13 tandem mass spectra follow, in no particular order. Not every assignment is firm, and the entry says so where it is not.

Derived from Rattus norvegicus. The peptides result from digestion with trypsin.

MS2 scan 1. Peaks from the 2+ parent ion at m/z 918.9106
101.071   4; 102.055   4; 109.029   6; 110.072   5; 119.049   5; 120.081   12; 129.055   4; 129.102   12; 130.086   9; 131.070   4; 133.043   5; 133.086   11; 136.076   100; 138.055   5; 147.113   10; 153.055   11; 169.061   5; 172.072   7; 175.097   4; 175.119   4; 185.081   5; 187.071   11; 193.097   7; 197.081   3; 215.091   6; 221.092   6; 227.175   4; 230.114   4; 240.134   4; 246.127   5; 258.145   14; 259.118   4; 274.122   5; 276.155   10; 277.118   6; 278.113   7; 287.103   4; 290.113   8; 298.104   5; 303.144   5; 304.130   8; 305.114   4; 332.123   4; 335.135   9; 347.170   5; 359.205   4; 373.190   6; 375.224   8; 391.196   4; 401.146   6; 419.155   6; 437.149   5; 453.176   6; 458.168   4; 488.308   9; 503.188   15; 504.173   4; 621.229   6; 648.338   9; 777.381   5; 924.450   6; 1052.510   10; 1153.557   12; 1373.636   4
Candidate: EGYNGYTGAFQ(+0.98)C(+57.02)LVEK (99%)
Matched intensity: 68%
Order taken from the database: E1-G2, Y3-N4, G5-Y6, G8-A9
Labelled peaks:
y1 147.113
y2 276.155
y3 375.224
y4 488.308
y5 648.338
y6 777.381
y7 924.450
y9 1052.510
y10 1153.557
y12 1373.636
b2 187.071
y1-H2O 129.102
y1-NH3 130.086
y2-H2O 258.145
b2-H2O 169.061
b3-H2O 332.123
b5-H2O 503.188
b5-NH3 504.173
a1 102.055
internal NG 172.072
internal GY-CO 193.097
internal GY 221.092
internal TGA 230.114
internal C(+57.02)L-CO 246.127
internal C(+57.02)L 274.122
internal FQ(+0.98) 277.118
internal YN 278.113
internal GYN 335.135
internal C(+57.02)LV 373.190
internal FQ(+0.98)C(+57.02) 437.149
immonium F 120.081
immonium C(cam) 133.043
immonium Y 136.076

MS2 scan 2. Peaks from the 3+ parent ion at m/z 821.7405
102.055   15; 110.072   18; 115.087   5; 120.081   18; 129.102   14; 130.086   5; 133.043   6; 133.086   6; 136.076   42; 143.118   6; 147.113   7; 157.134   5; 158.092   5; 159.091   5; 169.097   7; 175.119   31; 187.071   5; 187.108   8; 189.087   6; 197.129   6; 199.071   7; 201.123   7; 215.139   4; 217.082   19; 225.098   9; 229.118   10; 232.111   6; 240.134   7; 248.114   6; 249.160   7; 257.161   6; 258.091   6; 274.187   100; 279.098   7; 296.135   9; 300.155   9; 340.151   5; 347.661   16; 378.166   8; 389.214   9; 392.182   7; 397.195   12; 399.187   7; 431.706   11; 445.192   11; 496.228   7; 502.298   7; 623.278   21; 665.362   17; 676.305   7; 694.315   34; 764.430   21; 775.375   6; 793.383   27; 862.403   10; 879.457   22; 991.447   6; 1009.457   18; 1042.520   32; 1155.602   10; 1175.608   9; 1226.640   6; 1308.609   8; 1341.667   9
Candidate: HSAPTEAVSEIDALYDVYLDVR (99%)
Matched intensity: 84%
Organism: Rattus norvegicus
Termini: one end was not made by the enzyme
Order taken from the database: H1-S2, P4-E6, S9-E10
Labelled peaks:
y1 175.119
y2 274.187
y3 389.214
y4 502.298
y5 665.362
y6 764.430
y7 879.457
y8 1042.520
y9 1155.602
y10 1226.640
y11 1341.667
b2 225.098
b3 296.135
b6 623.278
b7 694.315
b7 2+ 347.661
b8 793.383
b8 2+ 397.195
b10 1009.457
b13 1308.609
y1-NH3 158.092
y2-NH3 257.161
b7-H2O 676.305
b8-H2O 775.375
b9-H2O 862.403
b9-H2O 2+ 431.706
b10-H2O 991.447
b10-H2O 2+ 496.228
internal AP 169.097
internal DA 187.071
internal VS 187.108
internal SE-CO 189.087
internal SE-H2O 199.071
internal ID-CO 201.123
internal SE 217.082
internal ID 229.118
internal YD 279.098
internal EAV 300.155
internal YDV 378.166
internal LYD 392.182
internal APTE 399.187
internal SEID 445.192
immonium E 102.055
immonium H 110.072
immonium Y 136.076

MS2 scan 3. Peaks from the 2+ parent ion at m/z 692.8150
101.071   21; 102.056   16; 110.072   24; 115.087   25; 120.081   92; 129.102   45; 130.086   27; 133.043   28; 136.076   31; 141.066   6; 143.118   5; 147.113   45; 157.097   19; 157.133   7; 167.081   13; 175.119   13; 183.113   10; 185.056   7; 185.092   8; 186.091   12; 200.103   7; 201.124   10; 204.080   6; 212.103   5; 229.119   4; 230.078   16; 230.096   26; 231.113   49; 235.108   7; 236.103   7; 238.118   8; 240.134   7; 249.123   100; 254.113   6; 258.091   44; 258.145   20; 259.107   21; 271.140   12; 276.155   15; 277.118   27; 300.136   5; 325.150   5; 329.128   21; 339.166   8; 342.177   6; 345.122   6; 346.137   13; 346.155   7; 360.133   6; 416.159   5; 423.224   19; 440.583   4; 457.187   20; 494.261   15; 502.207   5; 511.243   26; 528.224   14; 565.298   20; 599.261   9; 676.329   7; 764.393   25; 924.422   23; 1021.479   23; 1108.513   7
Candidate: EFSPC(+57.02)AQAAFQ(+0.98)K (99%)
Matched intensity: 75%
Organism: Rattus norvegicus
Order taken from the database: E1-F2, A6-Q7
Labelled peaks:
y1 147.113
y2 276.155
y3 423.224
y4 494.261
y5 565.298
y7 764.393
y8 924.422
y9 1021.479
y9 2+ 511.243
y10 1108.513
b2 277.118
y1-H2O 129.102
y1-NH3 130.086
y2-H2O 258.145
y6-NH3 676.329
b2-H2O 259.107
b3-H2O 346.137
a1 102.056
a2 249.123
internal SP-CO 157.097
internal SP-H2O 167.081
internal SP 185.092
internal AQ 200.103
internal PC(+57.02)-CO 230.096
internal FS 235.108
internal PC(+57.02) 258.091
internal AQA 271.140
internal PC(+57.02)A 329.128
internal AQAA 342.177
internal SPC(+57.02) 345.122
internal C(+57.02)AQ 360.133
internal SPC(+57.02)A 416.159
internal PC(+57.02)AQ 457.187
internal PC(+57.02)AQA 528.224
internal PC(+57.02)AQAA 599.261
immonium Q 101.071
immonium F 120.081
immonium C(cam) 133.043

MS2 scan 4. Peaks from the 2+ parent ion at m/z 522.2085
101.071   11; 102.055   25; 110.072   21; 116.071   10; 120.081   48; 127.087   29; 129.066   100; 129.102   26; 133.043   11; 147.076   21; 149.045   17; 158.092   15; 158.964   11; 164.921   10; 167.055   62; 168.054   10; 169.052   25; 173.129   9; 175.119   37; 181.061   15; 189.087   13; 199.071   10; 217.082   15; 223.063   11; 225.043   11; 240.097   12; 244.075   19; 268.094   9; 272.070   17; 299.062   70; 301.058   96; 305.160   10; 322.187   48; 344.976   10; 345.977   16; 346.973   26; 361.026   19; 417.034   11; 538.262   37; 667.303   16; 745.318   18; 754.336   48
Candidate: EC(+57.02)SESEFR (99%)
Matched intensity: 30%
Order taken from the database: E1-C2, S5-E6
Labelled peaks:
y1 175.119
y2 322.187
y4 538.262
y5 667.303
y6 754.336
y1-NH3 158.092
y2-NH3 305.160
b2-H2O 272.070
a1 102.055
immonium F 120.081
immonium C(cam) 133.043

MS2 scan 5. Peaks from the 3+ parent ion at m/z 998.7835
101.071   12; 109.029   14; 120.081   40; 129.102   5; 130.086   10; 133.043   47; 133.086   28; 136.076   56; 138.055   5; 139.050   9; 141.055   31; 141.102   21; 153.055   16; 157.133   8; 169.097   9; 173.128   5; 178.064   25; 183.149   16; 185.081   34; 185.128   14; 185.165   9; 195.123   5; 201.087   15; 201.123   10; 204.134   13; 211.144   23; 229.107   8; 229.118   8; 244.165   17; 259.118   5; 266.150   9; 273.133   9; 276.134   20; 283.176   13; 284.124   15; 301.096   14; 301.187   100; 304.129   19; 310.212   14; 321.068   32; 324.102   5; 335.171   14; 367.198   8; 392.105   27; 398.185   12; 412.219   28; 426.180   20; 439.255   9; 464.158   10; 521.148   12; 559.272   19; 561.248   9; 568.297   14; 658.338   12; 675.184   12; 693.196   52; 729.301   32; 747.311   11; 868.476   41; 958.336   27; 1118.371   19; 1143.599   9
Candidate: C(+57.02)C(+57.02)AEGDPPAC(+57.02)YGTVLAEFQPLVEEPK(+57.02) (25%); C(+57.02)C(+57.02)AEGDPPAC(+57.02)YGTVLAEFQPLVEE(+57.02)PK (10%)
The fragments leave the site open.
Labelled peaks (first sequence):
y1 204.134
y2 301.187
y4 559.272
y5 658.338
y7 868.476
y9 1143.599
b2 321.068
b3 392.105
b4 521.148
b6 693.196
b9 958.336
b10 1118.371
y2-H2O 283.176
y3-H2O 412.219
b6-H2O 675.184
a1 133.043
internal PA-CO 141.102
internal LA-CO 157.133
internal PA 169.097
internal TV-CO 173.128
internal PL-CO 183.149
internal LA 185.128
internal AE 201.087
internal TV 201.123
internal PL 211.144
internal VE 229.118
internal PPA 266.150
internal FQ 276.134
internal PLV 310.212
internal C(+57.02)Y 324.102
internal PPAC(+57.02) 426.180
internal PLVE 439.255
internal PLVEE 568.297
immonium Q 101.071
immonium F 120.081
immonium Y 136.076

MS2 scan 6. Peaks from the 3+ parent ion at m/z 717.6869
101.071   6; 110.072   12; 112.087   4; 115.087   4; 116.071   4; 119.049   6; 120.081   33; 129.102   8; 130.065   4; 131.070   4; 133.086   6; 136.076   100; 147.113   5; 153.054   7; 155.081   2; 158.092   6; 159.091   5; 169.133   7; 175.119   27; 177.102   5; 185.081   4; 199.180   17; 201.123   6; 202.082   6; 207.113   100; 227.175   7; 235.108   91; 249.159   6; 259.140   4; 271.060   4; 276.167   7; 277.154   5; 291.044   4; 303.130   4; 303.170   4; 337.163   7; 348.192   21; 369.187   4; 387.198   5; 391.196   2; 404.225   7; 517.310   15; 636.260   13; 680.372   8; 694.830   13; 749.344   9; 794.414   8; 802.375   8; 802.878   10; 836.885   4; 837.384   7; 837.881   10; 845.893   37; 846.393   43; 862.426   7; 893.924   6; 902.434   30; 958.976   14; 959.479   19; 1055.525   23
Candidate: AYLISNTPVDGGFNYIQTR plus a sodium ion in place of a proton (+21.982 Da), site not determined (90%)
Organism: Rattus norvegicus
Labelled peaks:
y1 175.119
y2 276.167
y3 404.225
y4 517.310
y5 680.372
y6 794.414
y9 1055.525
y12 2+ 694.830
y14 2+ 802.375
y15 2+ 845.893
y16 2+ 902.434
y17 2+ 958.976
b2 235.108
b3 348.192
y1-NH3 158.092
y2-NH3 259.140
y3-NH3 387.198
y15-H2O 2+ 836.885
y15-NH3 2+ 837.384
y16-NH3 2+ 893.924
a2 207.113
internal LI-CO 199.180
internal IS 201.123
internal SN 202.082
internal LI 227.175
internal YL-CO 249.159
internal YL 277.154
internal SNT 303.130
internal NYI 391.196
immonium Q 101.071
immonium R-NH3 112.087
immonium F 120.081
immonium Y 136.076
y14 2+ isotope 802.878
y15-NH3 2+ isotope 837.881
y15 2+ isotope 846.393
y17 2+ isotope 959.479

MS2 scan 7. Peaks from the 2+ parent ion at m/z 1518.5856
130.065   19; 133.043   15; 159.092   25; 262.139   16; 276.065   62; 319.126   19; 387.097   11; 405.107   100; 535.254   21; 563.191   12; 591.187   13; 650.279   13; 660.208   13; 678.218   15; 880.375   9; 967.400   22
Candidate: C(+57.02)DEWSVSSN(+0.98)GQIEC(+57.02)ESAESTEDC(+57.02)IDK (85%)
Matched intensity: 90%
Order taken from the database: C1-D2, V6-E18, T20-E21, C23-I24, D25-K26
Labelled peaks:
y2 262.139
y4 535.254
y5 650.279
y7 880.375
y8 967.400
b2 276.065
b3 405.107
b4 591.187
b5 678.218
b3-H2O 387.097
b5-H2O 660.208
a1 133.043
a4 563.191
immonium W 159.092

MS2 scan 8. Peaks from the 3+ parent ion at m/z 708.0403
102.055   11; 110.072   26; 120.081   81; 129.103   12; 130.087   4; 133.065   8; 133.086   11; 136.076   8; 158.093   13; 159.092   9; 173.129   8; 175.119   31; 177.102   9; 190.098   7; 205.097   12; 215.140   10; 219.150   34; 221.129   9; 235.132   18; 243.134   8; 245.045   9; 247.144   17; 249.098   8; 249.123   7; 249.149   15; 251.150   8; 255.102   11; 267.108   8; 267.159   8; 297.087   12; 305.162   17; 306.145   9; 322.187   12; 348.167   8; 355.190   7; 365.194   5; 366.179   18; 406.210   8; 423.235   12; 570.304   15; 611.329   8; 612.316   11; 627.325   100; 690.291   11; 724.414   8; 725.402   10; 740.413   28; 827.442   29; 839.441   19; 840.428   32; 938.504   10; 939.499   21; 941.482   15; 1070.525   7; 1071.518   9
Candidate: VFVQHIDVLENSLGFTFR via the M+1 peak (60%); VFVQ(+0.98)HIDVLENSLGFTFR (25%)
Either deamidation, or the instrument picked a heavier isotope.
Organism: Rattus norvegicus
Labelled peaks (first sequence):
y1 175.119
y2 322.187
y3 423.235
y4 570.304
y5 627.325
y6 740.413
y7 827.442
y8 941.482
y9 1070.525
b2 247.144
b5 611.329
b6 724.414
b7 839.441
b8 938.504
y1-NH3 158.093
y2-NH3 305.162
y3-NH3 406.210
a2 219.150
internal GF-CO 177.102
internal GF 205.097
internal LE-CO 215.140
internal FT-CO 221.129
internal LE 243.134
internal FT 249.123
internal HI 251.150
internal GFT 306.145
internal VQH 365.194
internal HID 366.179
immonium E 102.055
immonium H 110.072
immonium F 120.081

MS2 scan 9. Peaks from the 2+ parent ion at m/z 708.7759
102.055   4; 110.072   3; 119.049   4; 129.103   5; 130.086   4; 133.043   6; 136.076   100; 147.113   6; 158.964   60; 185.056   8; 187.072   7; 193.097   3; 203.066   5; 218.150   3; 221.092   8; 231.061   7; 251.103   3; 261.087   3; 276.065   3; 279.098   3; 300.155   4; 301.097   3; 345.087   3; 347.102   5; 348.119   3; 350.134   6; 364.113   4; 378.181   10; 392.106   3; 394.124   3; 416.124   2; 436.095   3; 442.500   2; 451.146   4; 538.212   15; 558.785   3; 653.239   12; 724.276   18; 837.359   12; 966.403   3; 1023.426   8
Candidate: DN(+0.98)YGELADC(+57.02)C(+57.02)AK (98%)
Matched intensity: 73%
Organism: Rattus norvegicus
Order taken from the database: D1-N2
Labelled peaks:
y1 147.113
y2 218.150
y3 378.181
y4 538.212
y5 653.239
y6 724.276
y7 837.359
y8 966.403
y9 1023.426
b2 231.061
b3 394.124
b4 451.146
y1-H2O 129.103
y1-NH3 130.086
a2 203.066
internal GE 187.072
internal YG-CO 193.097
internal YG 221.092
internal N(+0.98)Y-CO 251.103
internal DC(+57.02) 276.065
internal N(+0.98)Y 279.098
internal GEL 300.155
internal ADC(+57.02) 347.102
internal YGE 350.134
internal C(+57.02)C(+57.02)A 392.106
internal DC(+57.02)C(+57.02) 436.095
immonium E 102.055
immonium C(cam) 133.043
immonium Y 136.076

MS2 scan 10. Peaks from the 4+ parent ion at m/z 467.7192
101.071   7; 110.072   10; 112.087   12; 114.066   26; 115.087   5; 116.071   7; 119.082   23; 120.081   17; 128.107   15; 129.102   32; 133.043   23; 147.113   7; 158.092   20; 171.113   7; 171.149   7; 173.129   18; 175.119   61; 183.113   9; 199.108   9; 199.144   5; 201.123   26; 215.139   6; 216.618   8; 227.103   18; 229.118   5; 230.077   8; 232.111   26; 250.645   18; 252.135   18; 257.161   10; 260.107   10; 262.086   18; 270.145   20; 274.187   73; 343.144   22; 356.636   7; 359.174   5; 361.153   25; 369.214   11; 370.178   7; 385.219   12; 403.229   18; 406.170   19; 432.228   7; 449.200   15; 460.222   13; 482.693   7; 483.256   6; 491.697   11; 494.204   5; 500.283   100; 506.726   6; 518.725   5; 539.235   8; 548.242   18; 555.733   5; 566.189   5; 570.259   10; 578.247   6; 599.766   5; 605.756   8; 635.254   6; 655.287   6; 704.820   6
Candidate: unassigned

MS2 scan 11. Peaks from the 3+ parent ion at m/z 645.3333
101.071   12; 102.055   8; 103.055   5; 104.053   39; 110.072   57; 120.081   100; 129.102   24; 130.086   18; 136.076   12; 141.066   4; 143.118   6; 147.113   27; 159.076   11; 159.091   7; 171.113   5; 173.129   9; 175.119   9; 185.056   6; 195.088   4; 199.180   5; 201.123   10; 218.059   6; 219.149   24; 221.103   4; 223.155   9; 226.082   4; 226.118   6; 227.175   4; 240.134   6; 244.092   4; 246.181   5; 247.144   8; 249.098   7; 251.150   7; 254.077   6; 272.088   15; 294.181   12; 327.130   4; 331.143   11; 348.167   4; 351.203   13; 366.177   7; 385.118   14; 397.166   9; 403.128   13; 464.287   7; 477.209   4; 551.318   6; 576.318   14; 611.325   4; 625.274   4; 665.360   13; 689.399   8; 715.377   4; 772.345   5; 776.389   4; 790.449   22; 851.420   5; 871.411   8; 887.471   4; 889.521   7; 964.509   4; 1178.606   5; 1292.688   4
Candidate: VFMQHIDVLE(+57.02)NSLGFK (90%)
Matched intensity: 63%
Order taken from the database: V1-F2, M3-I6
Labelled peaks:
y1 147.113
y2 294.181
y3 351.203
y4 464.287
y5 551.318
y6 665.360
y7 851.420
y8 964.509
y10 1178.606
b2 247.144
b7 871.411
y1-H2O 129.102
y1-NH3 130.086
a2 219.149
internal LG-CO 143.118
internal LG 171.113
internal SL-CO 173.129
internal SL 201.123
internal HI-CO 223.155
internal HI 251.150
internal HID 366.177
internal MQH 397.166
immonium Q 101.071
immonium M 104.053
immonium H 110.072
immonium F 120.081

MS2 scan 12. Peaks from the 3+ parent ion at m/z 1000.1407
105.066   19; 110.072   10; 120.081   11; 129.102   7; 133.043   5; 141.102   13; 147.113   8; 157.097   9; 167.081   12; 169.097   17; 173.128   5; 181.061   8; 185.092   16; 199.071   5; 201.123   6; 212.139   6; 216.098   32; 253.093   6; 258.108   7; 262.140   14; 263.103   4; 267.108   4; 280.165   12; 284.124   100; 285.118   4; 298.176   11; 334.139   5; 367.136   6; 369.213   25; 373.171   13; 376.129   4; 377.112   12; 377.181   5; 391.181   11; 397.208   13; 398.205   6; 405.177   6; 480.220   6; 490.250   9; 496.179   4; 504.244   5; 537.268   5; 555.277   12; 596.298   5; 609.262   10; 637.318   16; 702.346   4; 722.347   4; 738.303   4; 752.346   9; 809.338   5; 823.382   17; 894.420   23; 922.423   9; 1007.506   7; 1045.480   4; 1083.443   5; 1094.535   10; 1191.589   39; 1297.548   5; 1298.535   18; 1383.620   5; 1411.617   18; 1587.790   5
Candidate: SQC(+57.02)LAEIEHDN(+0.98)IPADLPSIAADFVEDK (75%); SQ(+0.98)C(+57.02)LAEIEHDNIPADLPSIAADFVEDK (15%)
The fragments leave the site open.
Organism: Rattus norvegicus
Labelled peaks (first sequence):
y1 147.113
y2 262.140
y3 391.181
y4 490.250
y5 637.318
y6 752.346
y7 823.382
y8 894.420
y9 1007.506
y10 1094.535
y11 1191.589
y11 2+ 596.298
y15 1587.790
b2 216.098
b3 376.129
b11 1298.535
b12 1411.617
y1-H2O 129.102
y3-H2O 373.171
b2-NH3 199.071
a12 1383.620
internal PA-CO 141.102
internal PS-CO 157.097
internal PS-H2O 167.081
internal PA 169.097
internal SI-CO 173.128
internal PS 185.092
internal SI 201.123
internal HD 253.093
internal AAD 258.108
internal DF 263.103
internal EH 267.108
internal LPS-H2O 280.165
internal PAD 284.124
internal LPS 298.176
internal ADF 334.139
internal PSIA 369.213
internal N(+0.98)IPA 397.208
internal AADF 405.177
internal PSIAAD 555.277
immonium H 110.072
immonium F 120.081
immonium C(cam) 133.043

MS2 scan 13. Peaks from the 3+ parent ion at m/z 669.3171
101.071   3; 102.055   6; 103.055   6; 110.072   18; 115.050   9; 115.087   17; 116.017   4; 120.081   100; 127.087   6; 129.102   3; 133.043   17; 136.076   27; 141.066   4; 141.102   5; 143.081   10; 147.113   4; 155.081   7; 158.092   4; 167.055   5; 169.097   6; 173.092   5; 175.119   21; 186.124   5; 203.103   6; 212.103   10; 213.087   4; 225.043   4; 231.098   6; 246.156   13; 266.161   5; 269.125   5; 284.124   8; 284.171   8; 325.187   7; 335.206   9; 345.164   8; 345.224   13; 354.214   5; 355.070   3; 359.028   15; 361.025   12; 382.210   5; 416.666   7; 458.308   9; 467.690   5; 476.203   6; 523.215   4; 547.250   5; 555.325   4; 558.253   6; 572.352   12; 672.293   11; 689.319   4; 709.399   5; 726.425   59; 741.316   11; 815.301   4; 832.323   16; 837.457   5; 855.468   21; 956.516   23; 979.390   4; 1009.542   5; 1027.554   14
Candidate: (+57.02)-AADKDNC(+57.02)FATEGPNLVAR (40%); AADKD(+57.02)NC(+57.02)FATEGPNLVAR (10%); AAD(+57.02)KDNC(+57.02)FATEGPNLVAR (10%); AADK(+57.02)DNC(+57.02)FATEGPNLVAR (10%)
The fragments leave the site open.
Labelled peaks (first sequence):
y1 175.119
y2 246.156
y3 345.224
y4 458.308
y5 572.352
y6 2+ 335.206
y7 726.425
y8 855.468
y9 956.516
y10 1027.554
b5 558.253
b6 672.293
b7 832.323
b7 2+ 416.666
b8 979.390
y1-NH3 158.092
y5-NH3 555.325
y7-NH3 709.399
y8-H2O 837.457
y10-H2O 1009.542
b7-NH3 815.301
a1 101.071
internal GP-CO 127.087
internal GP 155.081
internal AT 173.092
internal TE-CO 203.103
internal PN 212.103
internal TE-H2O 213.087
internal TE 231.098
internal GPN 269.125
internal EGP 284.124
internal PNL 325.187
internal GPNL 382.210
immonium E 102.055
immonium F 120.081
immonium C(cam) 133.043